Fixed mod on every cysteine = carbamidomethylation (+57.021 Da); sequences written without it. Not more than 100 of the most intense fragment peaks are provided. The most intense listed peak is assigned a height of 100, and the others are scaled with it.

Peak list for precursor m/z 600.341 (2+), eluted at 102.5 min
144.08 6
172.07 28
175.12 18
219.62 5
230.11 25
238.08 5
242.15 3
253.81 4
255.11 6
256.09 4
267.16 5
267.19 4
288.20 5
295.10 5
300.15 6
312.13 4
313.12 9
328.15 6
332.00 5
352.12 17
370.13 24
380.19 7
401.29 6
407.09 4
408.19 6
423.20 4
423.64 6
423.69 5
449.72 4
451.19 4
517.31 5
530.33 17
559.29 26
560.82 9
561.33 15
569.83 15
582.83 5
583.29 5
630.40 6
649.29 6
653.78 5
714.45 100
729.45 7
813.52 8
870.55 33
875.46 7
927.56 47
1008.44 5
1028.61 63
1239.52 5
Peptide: [Carbamyl]-QTGGVIAEILR
Match confidence: confident, 99%
Modified residues: carbamylation on the N-terminus; Cleavages seen: 9 of 10; Protein match: Nucleolar protein 56 (NOP56, O00567); Measured neutral mass: 1198.667 Da; Residues the ladder does not order: I6-A7
Peak annotations: y6 (714.45); y10 (1028.61); y9 (927.56); y8 (870.55); b1 (172.07); b4-NH3 (370.13); y1 (175.12); y4 (530.33); b3-NH3 (313.12); y7 (813.52); a1 (144.08); y3 (401.29); b2-H2O (255.11); y2 (288.20); b3-H2O (312.13); b2-NH3 (256.09)

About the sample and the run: Organism of origin: Homo sapiens. The study asks how much of the proteome change seen in cell-cycle-arrested human NB4 myeloid leukemia cells reflects arrest-specific stress rather than normal cell cycle regulation. Cells were arrested in G0/G1 by serum starvation, in S phase by hydroxyurea or in G2 by the CDK1 inhibitor RO-3306, in triplicate. Label-free proteomes were compared with each other and with an earlier elutriation dataset. Recorded for this sample: strain: NB4; material: cells; medium: RPMI-1640; method: label-free nanoLC-MS/MS, Q Exactive, Top10 HCD. Precursor fragmentation: HCD.